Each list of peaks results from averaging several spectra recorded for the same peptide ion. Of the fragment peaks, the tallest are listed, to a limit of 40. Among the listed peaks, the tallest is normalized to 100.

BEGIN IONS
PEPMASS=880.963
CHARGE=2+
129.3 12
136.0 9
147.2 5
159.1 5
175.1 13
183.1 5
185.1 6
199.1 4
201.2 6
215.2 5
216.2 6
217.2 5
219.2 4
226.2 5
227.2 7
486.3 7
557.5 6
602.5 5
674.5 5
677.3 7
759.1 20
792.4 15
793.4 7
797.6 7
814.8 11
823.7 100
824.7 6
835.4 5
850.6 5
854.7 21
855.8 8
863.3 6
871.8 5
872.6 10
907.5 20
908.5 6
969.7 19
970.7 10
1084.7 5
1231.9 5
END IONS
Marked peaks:
ion	m/z
y1	175.1
y4	486.3
y5	557.5
y8	854.7
y9	969.7
y10	1084.7
y11	1231.9
y13++	759.1
y14++	823.7
b5	677.3
b6	792.4
b7	907.5
y14-H2O++	814.8
b2-H2O	227.2
b6 iso1	793.4
y8 iso1	855.8
b7 iso1	908.5
y9 iso1	970.7
Sequence: DEREFDDALLAVVIR, 0.99
Modifications: none; Residues the ladder does not order: R3-E4, A8-L10, V12-I14

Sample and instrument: Origin (species): Zea mays. The data were collected using HCD fragmentation. Fragment m/z values are accurate only to about 0.5.